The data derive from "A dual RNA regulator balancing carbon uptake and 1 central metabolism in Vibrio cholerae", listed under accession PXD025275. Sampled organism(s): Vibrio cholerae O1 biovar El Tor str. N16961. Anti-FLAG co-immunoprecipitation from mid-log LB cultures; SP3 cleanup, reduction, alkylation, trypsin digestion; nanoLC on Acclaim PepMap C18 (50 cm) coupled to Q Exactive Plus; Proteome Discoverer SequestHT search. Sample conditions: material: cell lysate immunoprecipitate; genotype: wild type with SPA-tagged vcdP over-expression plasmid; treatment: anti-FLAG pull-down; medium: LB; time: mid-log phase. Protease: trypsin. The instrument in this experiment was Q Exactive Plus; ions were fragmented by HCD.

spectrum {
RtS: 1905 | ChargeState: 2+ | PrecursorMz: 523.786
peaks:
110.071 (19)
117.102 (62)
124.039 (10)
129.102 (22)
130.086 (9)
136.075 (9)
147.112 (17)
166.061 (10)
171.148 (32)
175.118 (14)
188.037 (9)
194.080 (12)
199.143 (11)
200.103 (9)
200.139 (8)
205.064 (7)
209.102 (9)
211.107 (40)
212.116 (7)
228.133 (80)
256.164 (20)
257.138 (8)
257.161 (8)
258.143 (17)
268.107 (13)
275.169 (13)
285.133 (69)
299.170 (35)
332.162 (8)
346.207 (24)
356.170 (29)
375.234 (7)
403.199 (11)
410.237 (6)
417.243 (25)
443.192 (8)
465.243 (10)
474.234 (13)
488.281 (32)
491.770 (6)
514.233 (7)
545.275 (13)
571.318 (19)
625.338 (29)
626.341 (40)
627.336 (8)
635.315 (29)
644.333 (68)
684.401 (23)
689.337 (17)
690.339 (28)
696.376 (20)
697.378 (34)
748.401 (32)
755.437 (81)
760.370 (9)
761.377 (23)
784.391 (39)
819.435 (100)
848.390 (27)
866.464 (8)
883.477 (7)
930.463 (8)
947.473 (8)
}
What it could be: {"VQALM[+15.9949]AAAQK": "99%"}
Molecular formula: C44H79N13O14S
Calculated mass: 1045.5590 Da
Explained intensity: 45%
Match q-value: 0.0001
From protein: Chaperone protein DnaK (dnaK, O34241)
Residues: 587-596
Matched peaks: y8 at 819.435, y8-CH4SO at 755.437, b2 at 228.133, b2-NH3 at 211.107, b3 at 299.170, y5 at 488.281, y7 at 748.401, y6 at 635.315, y4 at 417.243, y3 at 346.207, y7-CH4SO at 684.401, y1-H2O at 129.102, y6-CH4SO at 571.318, y1 at 147.112, y2-NH3 at 258.143, y2 at 275.169, internal-ALM[+15.9949]A at 403.199, y1-NH3 at 130.086, internal-ALM[+15.9949] at 332.162, y9-NH3 at 930.463, y2-H2O at 257.161, a2 at 200.139